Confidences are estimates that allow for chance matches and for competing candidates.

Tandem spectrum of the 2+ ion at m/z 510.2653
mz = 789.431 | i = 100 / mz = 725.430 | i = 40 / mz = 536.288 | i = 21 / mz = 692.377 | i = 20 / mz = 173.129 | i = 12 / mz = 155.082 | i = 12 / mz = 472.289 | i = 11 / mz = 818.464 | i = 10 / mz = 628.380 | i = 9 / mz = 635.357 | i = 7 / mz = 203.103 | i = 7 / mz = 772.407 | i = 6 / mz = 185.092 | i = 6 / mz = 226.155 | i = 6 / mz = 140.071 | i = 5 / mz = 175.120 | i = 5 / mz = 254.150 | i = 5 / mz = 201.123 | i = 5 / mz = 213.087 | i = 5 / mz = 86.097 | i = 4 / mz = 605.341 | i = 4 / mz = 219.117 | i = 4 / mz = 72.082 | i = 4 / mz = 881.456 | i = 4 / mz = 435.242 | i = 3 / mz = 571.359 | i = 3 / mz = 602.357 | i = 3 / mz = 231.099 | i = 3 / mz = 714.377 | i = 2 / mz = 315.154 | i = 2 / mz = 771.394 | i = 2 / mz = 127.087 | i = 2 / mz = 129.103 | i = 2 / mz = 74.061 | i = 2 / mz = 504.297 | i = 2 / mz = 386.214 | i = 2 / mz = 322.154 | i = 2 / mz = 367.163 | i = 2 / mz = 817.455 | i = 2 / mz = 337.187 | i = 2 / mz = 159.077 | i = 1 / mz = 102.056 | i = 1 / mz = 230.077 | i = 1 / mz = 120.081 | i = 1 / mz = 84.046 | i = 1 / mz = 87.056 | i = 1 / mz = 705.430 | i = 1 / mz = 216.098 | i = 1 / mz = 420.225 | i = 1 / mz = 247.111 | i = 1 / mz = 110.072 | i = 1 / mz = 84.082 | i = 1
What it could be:
* ETPGVTIM[Oxidation]R - 99%
Elemental formula: C42H74N12O15S
Precursor mass error: +4.2 ppm
Bond coverage: 7 of 8
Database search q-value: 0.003
Protein's organism: Homo sapiens
Precursor neutral mass: 1018.516 Da
Ions assigned:
mz = 789.431 | i = 100 | annotation = y7 / mz = 725.430 | i = 40 | annotation = y7-CH4SO / mz = 536.288 | i = 21 | annotation = y4 / mz = 692.377 | i = 20 | annotation = y6 / mz = 173.129 | i = 12 | annotation = int(VT-CO) / mz = 155.082 | i = 12 | annotation = int(PG) / mz = 472.289 | i = 11 | annotation = y4-CH4SO / mz = 818.464 | i = 10 | annotation = ? / mz = 628.380 | i = 9 | annotation = y6-CH4SO / mz = 635.357 | i = 7 | annotation = y5 / mz = 203.103 | i = 7 | annotation = a2 / mz = 772.407 | i = 6 | annotation = y7-NH3 / mz = 185.092 | i = 6 | annotation = ? / mz = 226.155 | i = 6 | annotation = ? / mz = 140.071 | i = 5 | annotation = ? / mz = 175.120 | i = 5 | annotation = y1 / mz = 254.150 | i = 5 | annotation = int(PGV) / mz = 201.123 | i = 5 | annotation = int(VT) / mz = 213.087 | i = 5 | annotation = b2-H2O / mz = 86.097 | i = 4 | annotation = Imm-L/I / mz = 605.341 | i = 4 | annotation = ? / mz = 219.117 | i = 4 | annotation = ? / mz = 72.082 | i = 4 | annotation = Imm-V / mz = 881.456 | i = 4 | annotation = ? / mz = 435.242 | i = 3 | annotation = y3 / mz = 571.359 | i = 3 | annotation = y5-CH4SO / mz = 602.357 | i = 3 | annotation = ? / mz = 231.099 | i = 3 | annotation = b2 / mz = 714.377 | i = 2 | annotation = ? / mz = 315.154 | i = 2 | annotation = ? / mz = 771.394 | i = 2 | annotation = ? / mz = 127.087 | i = 2 | annotation = int(PG-CO) / mz = 129.103 | i = 2 | annotation = ? / mz = 74.061 | i = 2 | annotation = Imm-T / mz = 504.297 | i = 2 | annotation = ? / mz = 386.214 | i = 2 | annotation = y7-H2O++ / mz = 322.154 | i = 2 | annotation = y2 / mz = 367.163 | i = 2 | annotation = b4-H2O / mz = 817.455 | i = 2 | annotation = ? / mz = 337.187 | i = 2 | annotation = ? / mz = 159.077 | i = 1 | annotation = ? / mz = 102.056 | i = 1 | annotation = a1 / mz = 230.077 | i = 1 | annotation = ? / mz = 120.081 | i = 1 | annotation = ? / mz = 84.046 | i = 1 | annotation = Imm-E-H2O / mz = 87.056 | i = 1 | annotation = ? / mz = 705.430 | i = 1 | annotation = ? / mz = 216.098 | i = 1 | annotation = ? / mz = 420.225 | i = 1 | annotation = ? / mz = 247.111 | i = 1 | annotation = ? / mz = 110.072 | i = 1 | annotation = ? / mz = 84.082 | i = 1 | annotation = ?

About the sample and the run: The sample was obtained from Homo sapiens. The sample: extract: MHC class I immunoprecipitated peptides. Note that the peptides were measured with no protease digestion. Mass spectrometer used: orbitrap.